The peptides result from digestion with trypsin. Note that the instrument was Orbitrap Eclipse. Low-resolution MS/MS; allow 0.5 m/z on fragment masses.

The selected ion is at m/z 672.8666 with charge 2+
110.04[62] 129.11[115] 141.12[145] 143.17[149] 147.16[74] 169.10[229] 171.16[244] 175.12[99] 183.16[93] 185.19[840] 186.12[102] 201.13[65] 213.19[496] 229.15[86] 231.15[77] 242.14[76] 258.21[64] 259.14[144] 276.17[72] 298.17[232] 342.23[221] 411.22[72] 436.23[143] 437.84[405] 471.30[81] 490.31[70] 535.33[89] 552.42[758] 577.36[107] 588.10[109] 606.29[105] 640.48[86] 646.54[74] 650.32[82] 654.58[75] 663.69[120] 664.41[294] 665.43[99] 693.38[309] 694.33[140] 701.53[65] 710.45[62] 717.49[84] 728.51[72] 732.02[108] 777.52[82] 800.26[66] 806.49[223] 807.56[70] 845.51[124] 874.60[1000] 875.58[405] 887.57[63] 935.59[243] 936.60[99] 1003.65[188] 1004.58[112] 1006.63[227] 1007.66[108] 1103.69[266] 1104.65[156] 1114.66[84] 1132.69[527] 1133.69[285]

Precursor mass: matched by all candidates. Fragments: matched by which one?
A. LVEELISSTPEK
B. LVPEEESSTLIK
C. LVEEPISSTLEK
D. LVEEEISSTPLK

(C)
Matching b and y ions: 9 for A, 4 for B, 13 for C and 10 for D.

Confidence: 99%
Peak labels: y8 874.60; a2 185.19; y10 1132.69; b2 213.19; y8 isotope 875.58; y8(2+) 437.84; y6 664.41; y10 isotope 1133.69; b3 342.23; y9 1003.65; y2-NH3 259.14; y1-H2O 129.11; y9 isotope 1004.58; y5 577.36; y6 isotope 665.43; y10-H2O 1114.66; y7 777.52; b4 471.30; y6-H2O 646.54; y1 147.16; y2 276.17; y4 490.31; y2-H2O 258.21